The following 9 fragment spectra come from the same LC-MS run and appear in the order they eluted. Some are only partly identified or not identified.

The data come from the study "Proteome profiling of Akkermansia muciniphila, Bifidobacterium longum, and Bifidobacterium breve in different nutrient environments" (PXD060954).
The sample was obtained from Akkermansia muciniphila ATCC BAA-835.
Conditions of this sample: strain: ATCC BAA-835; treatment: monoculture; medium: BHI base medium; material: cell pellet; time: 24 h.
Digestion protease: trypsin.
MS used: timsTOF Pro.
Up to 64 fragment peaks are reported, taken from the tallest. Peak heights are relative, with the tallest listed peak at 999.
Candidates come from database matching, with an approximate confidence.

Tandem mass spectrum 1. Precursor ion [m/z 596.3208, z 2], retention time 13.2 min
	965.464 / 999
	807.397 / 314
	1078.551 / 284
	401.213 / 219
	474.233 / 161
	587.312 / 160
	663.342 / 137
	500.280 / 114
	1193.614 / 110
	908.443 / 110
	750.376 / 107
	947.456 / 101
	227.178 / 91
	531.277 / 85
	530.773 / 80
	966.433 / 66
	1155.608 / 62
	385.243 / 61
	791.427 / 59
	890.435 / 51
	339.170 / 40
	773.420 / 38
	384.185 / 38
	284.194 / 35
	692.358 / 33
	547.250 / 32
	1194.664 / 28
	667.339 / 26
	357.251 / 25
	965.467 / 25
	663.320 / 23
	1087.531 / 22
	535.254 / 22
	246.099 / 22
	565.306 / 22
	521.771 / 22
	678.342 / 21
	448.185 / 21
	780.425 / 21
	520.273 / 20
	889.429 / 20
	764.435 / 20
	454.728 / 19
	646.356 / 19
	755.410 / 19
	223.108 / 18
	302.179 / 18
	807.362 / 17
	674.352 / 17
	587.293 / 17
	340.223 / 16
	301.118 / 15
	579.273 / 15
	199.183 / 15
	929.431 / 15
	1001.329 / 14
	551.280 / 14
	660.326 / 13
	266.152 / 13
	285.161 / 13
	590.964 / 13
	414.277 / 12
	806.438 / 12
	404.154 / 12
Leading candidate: IIGTGSYVPER
Confidence in the match: secure
Calculated mass: 1190.6295 Da
Cleavages seen: 8 of 10
Taxon: Akkermansia muciniphila
Fragment matches:
- y3, 401.213
- y4, 500.280
- y5, 663.342
- y6, 750.376
- y7, 807.397
- y8, 908.443
- y8^2, 454.728
- y9, 965.467
- y10, 1078.551
- b2, 227.178
- b3, 284.194
- b4, 385.243
- b7, 692.358
- b8, 791.427
- y3-NH3, 384.185
- y8-H2O, 890.435
- y9-H2O, 947.456
- y9-H2O^2, 474.233
- y10-H2O^2, 530.773
- b7-H2O, 674.352
- b8-H2O, 773.420
- a2, 199.183
- a4, 357.251
- prec-H2O^2, 587.312
- y10-H2O^2 13C, 531.277

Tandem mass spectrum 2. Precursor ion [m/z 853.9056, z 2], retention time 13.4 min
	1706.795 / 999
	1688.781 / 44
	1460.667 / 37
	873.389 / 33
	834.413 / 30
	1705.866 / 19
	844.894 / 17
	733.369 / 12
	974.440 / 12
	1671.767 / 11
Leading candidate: FVFTTHTPEEAGNEK
Confidence in the match: uncertain
Fragment matches:
- y8, 873.389
- y9, 974.440
- y13, 1460.667
- b6, 733.369
- b7, 834.413
- prec-H2O^2, 844.894
- prec, 1706.795

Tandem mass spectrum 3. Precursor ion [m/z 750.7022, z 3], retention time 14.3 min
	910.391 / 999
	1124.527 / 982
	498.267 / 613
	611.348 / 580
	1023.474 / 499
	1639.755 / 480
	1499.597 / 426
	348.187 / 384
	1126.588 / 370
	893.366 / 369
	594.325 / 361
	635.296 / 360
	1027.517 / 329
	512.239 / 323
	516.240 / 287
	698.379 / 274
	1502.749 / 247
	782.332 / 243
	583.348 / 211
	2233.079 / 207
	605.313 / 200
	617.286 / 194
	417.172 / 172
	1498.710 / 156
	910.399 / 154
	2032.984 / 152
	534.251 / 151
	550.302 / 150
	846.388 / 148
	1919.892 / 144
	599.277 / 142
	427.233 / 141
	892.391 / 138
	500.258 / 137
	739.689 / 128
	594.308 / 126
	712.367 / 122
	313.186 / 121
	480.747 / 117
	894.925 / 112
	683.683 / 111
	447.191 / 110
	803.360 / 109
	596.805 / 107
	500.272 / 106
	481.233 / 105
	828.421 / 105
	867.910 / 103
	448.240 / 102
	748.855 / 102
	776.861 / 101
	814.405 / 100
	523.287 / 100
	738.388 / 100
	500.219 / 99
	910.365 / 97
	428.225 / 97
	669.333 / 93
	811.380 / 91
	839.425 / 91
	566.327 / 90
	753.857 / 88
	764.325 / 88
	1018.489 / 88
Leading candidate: AQLNAISGTGNVTIQM[+15.9949]TDASNK
Confidence in the match: secure
Calculated mass: 2249.0958 Da
Cleavages seen: 14 of 21
Taxon: Akkermansia muciniphila
Fragment matches:
- y3, 348.187
- y5, 534.251
- y6, 635.296
- y7, 782.332
- y8, 910.391
- y9, 1023.474
- y9^2, 512.239
- y10, 1124.527
- y12^2, 669.333
- y15^2, 776.861
- y16, 1639.755
- b3, 313.186
- b4, 427.233
- b5, 498.267
- b6, 611.348
- b7, 698.379
- b11, 1027.517
- b12, 1126.588
- y5-H2O, 516.240
- y6-H2O, 617.286
- y7-H2O, 764.325
- y8-CH4SO, 846.388
- y8-H2O, 892.391
- y8-NH3, 893.366
- y8-NH3^2, 447.191
- y16-H2O^2, 811.380
- y17-H2O^2, 867.910
- y19-H2O, 1919.892
- y20-H2O, 2032.984
- b5-NH3, 481.233
- b6-NH3, 594.325
- b8-NH3, 738.388
- b9-NH3, 839.425

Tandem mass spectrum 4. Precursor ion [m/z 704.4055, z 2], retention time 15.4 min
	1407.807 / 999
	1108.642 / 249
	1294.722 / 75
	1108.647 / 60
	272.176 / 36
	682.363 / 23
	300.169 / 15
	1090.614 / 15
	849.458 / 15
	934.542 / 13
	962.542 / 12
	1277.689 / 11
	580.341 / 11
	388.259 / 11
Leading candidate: LWPERPIQQLK
Confidence in the match: probable
Calculated mass: 1406.8034 Da
Cleavages seen: 4 of 10
Taxon: Akkermansia muciniphila
Fragment matches:
- y3, 388.259
- y9, 1108.647
- y10, 1294.722
- b2, 300.169
- b5, 682.363
- y10-NH3, 1277.689
- a2, 272.176
- prec, 1407.807

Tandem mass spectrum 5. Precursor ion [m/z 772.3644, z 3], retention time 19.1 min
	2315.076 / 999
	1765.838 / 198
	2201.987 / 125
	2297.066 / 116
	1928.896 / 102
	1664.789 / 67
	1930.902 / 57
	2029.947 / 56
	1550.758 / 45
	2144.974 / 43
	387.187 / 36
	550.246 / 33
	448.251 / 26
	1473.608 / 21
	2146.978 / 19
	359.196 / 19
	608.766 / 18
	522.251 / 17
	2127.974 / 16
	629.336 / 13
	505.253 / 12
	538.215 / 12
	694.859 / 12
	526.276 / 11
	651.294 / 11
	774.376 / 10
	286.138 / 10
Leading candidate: IGDTYTDYMRPC[+57.0215]PSPLPGFK
Confidence in the match: probable
Calculated mass: 2314.0762 Da
Cleavages seen: 9 of 19
Taxon: Akkermansia muciniphila
Fragment matches:
- y4, 448.251
- y14, 1664.789
- y15, 1765.838
- y16, 1928.896
- y17, 2029.947
- y18, 2144.974
- y19, 2201.987
- b3, 286.138
- b4, 387.187
- b5, 550.246
- b6, 651.294
- b10^2, 608.766
- b12, 1473.608
- a5, 522.251
- prec, 2315.076

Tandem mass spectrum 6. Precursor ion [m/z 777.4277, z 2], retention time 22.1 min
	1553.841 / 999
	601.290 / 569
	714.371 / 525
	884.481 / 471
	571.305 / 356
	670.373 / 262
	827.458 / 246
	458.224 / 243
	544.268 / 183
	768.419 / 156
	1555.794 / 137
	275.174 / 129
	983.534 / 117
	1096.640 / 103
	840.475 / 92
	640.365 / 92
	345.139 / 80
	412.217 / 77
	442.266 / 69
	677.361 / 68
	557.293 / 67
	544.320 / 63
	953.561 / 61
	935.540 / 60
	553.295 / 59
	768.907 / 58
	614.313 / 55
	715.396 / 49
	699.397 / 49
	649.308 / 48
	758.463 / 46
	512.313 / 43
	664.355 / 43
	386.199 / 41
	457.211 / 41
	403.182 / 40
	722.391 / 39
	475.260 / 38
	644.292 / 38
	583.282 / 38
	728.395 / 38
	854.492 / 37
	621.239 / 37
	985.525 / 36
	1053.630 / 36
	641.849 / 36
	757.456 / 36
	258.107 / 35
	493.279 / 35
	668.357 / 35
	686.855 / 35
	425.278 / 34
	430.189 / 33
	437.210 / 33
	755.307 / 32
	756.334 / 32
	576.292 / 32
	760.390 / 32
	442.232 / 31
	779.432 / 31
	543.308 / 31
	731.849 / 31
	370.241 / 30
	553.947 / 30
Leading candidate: LSAGEIVGLLGPDGAGK
Confidence in the match: secure
Calculated mass: 1552.8461 Da
Cleavages seen: 10 of 16
Taxon: Akkermansia muciniphila
Fragment matches:
- y3, 275.174
- y6, 544.268
- y7, 601.290
- y8, 714.371
- y9, 827.458
- y10, 884.481
- y11, 983.534
- y12, 1096.640
- y14^2, 641.849
- y15^2, 677.361
- b5, 458.224
- b6, 571.305
- b7, 670.373
- b9, 840.475
- b10, 953.561
- y5-NH3, 430.189
- y7-H2O, 583.282
- y15-H2O^2, 668.357
- b6-H2O, 553.295
- b10-H2O, 935.540
- a6, 543.308
- prec-H2O^2, 768.419
- prec-NH3^2, 768.907
- prec, 1553.841
- internal AGE, 258.107
- internal SAGE, 345.139

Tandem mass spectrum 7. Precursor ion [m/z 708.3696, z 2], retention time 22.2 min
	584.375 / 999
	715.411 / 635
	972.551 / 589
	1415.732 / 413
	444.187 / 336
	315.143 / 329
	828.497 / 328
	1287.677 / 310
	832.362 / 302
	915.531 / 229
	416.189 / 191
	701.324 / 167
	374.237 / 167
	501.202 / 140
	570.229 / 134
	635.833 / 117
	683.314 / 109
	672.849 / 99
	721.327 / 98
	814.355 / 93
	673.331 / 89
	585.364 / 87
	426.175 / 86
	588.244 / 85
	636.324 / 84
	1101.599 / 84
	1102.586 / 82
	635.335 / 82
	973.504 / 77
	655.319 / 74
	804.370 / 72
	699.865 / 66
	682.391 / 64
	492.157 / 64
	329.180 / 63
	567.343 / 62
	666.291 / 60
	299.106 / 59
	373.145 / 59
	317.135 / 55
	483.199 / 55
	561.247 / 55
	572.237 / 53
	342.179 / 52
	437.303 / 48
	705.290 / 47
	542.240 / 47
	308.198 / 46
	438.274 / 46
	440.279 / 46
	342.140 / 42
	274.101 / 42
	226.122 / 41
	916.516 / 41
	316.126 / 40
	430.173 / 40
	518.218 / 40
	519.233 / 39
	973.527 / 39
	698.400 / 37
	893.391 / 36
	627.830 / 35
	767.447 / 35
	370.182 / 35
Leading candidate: AGWEGSLMPLINK
Confidence in the match: secure
Calculated mass: 1414.7279 Da
Cleavages seen: 9 of 12
Taxon: Akkermansia muciniphila
Fragment matches:
- y3, 374.237
- y5, 584.375
- y6, 715.411
- y7, 828.497
- y8, 915.531
- y9, 972.551
- y10, 1101.599
- y11, 1287.677
- y12^2, 672.849
- b3, 315.143
- b4, 444.187
- b5, 501.202
- b6, 588.244
- b7, 701.324
- b8, 832.362
- y5-NH3, 567.343
- y11-H2O^2, 635.335
- y11-NH3^2, 635.833
- b4-H2O, 426.175
- b5-H2O, 483.199
- b6-H2O, 570.229
- b7-H2O, 683.314
- b8-H2O, 814.355
- a4, 416.189
- a7, 673.331
- a8, 804.370
- prec, 1415.732
- internal EGS, 274.101
- internal WE, 316.126
- internal GWEG, 430.173

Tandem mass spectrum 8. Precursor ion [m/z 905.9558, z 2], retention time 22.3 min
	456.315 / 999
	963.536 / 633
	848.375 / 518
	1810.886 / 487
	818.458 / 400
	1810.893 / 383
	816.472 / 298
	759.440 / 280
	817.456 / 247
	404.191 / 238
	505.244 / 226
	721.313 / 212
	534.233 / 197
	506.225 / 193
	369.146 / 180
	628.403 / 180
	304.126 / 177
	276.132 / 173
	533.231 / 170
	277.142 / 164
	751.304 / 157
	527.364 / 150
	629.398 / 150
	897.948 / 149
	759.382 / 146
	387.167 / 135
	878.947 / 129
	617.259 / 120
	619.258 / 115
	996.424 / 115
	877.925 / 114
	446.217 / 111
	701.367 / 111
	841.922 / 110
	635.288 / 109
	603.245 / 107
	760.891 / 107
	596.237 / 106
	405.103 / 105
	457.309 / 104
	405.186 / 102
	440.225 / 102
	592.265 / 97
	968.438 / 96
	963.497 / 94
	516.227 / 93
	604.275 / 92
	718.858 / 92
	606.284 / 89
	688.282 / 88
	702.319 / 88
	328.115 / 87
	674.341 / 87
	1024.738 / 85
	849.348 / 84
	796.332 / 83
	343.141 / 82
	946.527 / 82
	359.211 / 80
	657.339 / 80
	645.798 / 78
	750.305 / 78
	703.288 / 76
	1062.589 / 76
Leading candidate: GAFQETDVFGMTAPIVK
Confidence in the match: secure
Calculated mass: 1809.8971 Da
Cleavages seen: 11 of 16
Taxon: Akkermansia muciniphila
Fragment matches:
- y4, 456.315
- y5, 527.364
- y6, 628.403
- y7, 759.440
- y8, 816.472
- y9, 963.536
- y10, 1062.589
- y15^2, 841.922
- b3, 276.132
- b4, 404.191
- b5, 533.231
- b8, 848.375
- y14-H2O^2, 759.382
- b4-NH3, 387.167
- b6-NH3, 617.259
- prec, 1810.893
- internal FQET, 506.225

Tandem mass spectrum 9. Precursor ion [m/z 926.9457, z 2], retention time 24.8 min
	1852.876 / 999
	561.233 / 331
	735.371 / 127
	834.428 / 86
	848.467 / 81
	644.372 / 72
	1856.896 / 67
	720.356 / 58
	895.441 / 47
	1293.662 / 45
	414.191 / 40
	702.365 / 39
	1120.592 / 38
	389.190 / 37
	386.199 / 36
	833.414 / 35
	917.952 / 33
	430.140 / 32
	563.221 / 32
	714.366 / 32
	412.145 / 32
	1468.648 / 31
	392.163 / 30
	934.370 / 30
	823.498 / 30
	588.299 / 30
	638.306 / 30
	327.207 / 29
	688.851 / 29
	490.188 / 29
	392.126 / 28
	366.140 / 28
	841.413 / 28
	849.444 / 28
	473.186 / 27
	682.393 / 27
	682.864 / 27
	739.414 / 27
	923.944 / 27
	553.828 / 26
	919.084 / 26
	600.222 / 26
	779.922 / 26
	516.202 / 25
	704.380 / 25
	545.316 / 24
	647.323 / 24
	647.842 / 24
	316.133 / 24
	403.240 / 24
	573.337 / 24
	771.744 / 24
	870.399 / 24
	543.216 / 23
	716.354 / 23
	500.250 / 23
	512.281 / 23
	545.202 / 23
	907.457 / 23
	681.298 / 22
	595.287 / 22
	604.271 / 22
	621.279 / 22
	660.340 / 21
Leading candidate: GDLGAM[+15.9949]PFEQFADLVAR
Confidence in the match: probable
Calculated mass: 1851.8825 Da
Cleavages seen: 4 of 16
Taxon: Akkermansia muciniphila
Fragment matches:
- y5, 573.337
- y6, 644.372
- y12^2, 720.356
- b5, 414.191
- b6, 561.233
- b6-H2O, 543.216
- b9-CH4SO, 870.399
- prec-H2O^2, 917.952